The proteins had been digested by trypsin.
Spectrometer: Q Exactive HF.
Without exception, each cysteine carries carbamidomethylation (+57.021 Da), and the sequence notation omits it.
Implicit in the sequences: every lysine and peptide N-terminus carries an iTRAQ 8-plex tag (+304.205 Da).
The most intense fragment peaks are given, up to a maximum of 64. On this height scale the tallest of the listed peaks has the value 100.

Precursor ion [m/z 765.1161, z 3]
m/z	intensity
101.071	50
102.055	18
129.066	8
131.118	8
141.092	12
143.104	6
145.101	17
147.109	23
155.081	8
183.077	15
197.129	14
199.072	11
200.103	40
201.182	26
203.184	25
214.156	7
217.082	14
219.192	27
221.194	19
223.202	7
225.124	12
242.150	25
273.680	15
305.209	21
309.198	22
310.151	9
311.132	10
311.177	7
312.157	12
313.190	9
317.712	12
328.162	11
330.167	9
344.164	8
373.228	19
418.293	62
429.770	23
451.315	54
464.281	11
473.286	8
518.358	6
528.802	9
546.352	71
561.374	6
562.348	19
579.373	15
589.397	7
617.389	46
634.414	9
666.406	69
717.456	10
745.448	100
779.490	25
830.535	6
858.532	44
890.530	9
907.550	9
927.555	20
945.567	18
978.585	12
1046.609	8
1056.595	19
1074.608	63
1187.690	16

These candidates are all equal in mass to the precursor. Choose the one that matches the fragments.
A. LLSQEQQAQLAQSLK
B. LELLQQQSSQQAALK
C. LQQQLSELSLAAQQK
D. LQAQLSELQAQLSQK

Selected: D, LQAQLSELQAQLSQK. Counting the matched b and y ions gives 3 for A, 2 for B, 4 for C and 14 for D.

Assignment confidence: 99%
Ions assigned: {"745.448": "b4", "546.352": "b2", "666.406": "y3", "1074.608": "b7", "418.293": "b1", "451.315": "y1", "101.071": "immonium Q", "617.389": "b3", "858.532": "b5", "200.103": "int. QA", "779.490": "y4", "242.150": "int. QL", "305.209": "whole tag", "927.555": "b6-H2O", "562.348": "y2-NH3", "1056.595": "b7-H2O", "945.567": "b6", "102.055": "immonium E", "1187.690": "b8", "579.373": "y2", "217.082": "int. SE", "312.157": "int. LSE-H2O", "978.585": "y6", "328.162": "int. QAQ", "199.072": "int. SE-H2O", "717.456": "a4", "890.530": "y5-NH3", "330.167": "int. LSE", "907.550": "y5", "1046.609": "a7", "214.156": "int. QL-CO", "589.397": "a3", "830.535": "a5", "518.358": "a2"}